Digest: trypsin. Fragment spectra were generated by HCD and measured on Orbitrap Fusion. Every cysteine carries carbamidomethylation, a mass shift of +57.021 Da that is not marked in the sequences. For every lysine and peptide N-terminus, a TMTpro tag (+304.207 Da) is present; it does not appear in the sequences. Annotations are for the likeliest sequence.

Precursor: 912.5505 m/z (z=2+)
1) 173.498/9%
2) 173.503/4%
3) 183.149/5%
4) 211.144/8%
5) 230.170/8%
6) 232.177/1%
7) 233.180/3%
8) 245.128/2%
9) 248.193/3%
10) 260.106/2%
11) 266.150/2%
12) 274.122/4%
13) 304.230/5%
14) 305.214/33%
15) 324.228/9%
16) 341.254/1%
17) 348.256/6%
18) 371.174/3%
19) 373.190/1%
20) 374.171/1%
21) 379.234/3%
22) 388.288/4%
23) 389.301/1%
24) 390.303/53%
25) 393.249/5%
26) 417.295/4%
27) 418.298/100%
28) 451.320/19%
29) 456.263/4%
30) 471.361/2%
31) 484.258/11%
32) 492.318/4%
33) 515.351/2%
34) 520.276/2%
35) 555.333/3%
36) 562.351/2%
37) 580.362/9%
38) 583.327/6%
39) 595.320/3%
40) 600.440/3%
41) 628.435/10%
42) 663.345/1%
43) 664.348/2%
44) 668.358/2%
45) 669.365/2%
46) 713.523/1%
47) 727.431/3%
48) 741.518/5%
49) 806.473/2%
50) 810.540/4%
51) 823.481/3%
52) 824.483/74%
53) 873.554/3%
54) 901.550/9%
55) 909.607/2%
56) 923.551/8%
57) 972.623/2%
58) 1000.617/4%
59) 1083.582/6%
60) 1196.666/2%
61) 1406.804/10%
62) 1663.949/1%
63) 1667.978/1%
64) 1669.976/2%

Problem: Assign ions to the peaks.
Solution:
ion	m/z
y1 +K	451.320
y2 +E	580.362
y3 +F	727.431
y4 +P	824.483
y5 +V	923.551
y6 +C	1083.582
y7 +L	1196.666
y9 +PL	1406.804
b1 +I	418.298
b2 +P	515.351
b3 +L	628.435
b4 +L	741.518
b5 +C	901.550
b6 +V	1000.617
y2-18	562.351
y4-18	806.473
a1	390.303
a3	600.440
a4	713.523
a5	873.554
a6	972.623
int. PL-28	183.149
int. PL	211.144
int. PF	245.128
int. CV	260.106
int. LC	274.122
int. PLL	324.228
int. LCV	373.190
int. PFE	374.171
int. PLLC	484.258
int. PLLCV	583.327
tag ion	305.214

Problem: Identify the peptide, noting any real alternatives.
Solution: IPLLCVPFEK (confident, 99%)

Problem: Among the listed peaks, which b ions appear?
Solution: b1, b2, b3, b4, b5 and b6.

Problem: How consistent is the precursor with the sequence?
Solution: The computed m/z is 912.5511; the error is therefore -0.6 ppm.

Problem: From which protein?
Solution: Trafficking protein particle complex subunit 9 (Trappc9, E9PU02), residues 175 to 184; the same sequence is also encoded elsewhere (other genes: 1).

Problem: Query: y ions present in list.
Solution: y1, y2, y3, y4, y5, y6, y7 and y9.